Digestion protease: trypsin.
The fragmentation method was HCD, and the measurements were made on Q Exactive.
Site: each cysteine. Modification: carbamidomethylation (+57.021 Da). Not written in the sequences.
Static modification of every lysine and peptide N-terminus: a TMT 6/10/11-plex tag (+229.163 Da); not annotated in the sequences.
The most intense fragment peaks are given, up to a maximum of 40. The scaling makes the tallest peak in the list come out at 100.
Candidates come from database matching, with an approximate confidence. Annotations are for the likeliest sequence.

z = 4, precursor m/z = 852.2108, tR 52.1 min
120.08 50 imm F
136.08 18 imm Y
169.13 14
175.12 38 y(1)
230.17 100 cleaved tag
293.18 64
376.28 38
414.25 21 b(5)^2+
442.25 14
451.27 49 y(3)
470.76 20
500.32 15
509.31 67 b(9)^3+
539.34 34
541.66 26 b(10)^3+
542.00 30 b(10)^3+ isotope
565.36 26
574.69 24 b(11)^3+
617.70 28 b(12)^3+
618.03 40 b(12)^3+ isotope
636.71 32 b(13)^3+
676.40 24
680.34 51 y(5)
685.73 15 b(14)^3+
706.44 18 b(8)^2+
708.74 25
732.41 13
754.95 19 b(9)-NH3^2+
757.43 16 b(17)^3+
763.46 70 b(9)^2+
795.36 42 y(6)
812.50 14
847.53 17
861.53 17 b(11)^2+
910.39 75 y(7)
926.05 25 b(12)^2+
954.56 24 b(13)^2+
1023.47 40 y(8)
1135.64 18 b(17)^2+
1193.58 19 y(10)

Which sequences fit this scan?
1) RQLAELNKNPVEGFSAGLIDDNDLYR | high